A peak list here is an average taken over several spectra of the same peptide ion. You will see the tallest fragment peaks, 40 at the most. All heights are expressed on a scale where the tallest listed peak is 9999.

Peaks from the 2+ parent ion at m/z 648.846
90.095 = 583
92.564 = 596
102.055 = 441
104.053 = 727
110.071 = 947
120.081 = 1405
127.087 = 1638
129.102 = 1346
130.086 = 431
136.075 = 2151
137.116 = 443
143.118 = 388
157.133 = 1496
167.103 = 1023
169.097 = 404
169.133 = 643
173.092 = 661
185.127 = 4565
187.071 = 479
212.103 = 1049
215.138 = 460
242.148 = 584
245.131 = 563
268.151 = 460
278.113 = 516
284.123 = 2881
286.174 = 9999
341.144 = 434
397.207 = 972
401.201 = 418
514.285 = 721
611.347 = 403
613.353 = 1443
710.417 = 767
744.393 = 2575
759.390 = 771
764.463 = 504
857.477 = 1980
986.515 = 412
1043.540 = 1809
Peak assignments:
185.127,y1 +R(+10)
286.174,y2 +T
401.201,y3 +D
514.285,y4 +I
613.353,y5 +V
744.393,y6 +M
857.477,y7 +L
986.515,y8 +E
1043.540,y9 +G
129.102,a2
187.071,int GE
212.103,int GPG
245.131,int LM
284.123,int PGE
341.144,int GPGE
397.207,int PGEL
102.055,imm. E
104.053,imm. M
Proposed peptide: VGPGELMVIDTR(+10) (prob. 0.99)
Mods: a heavy SILAC label on R12
Molecular formula: C49[13C]6H95N11[15N]4O18S
Backbone bonds with an ion: 9 of 11
Protein: Glutamate synthase [NADPH] large chain (gltB, P09831)
Location: 391-402
Species: Escherichia coli

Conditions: Species sampled: Escherichia coli. Fragmentation mode: HCD.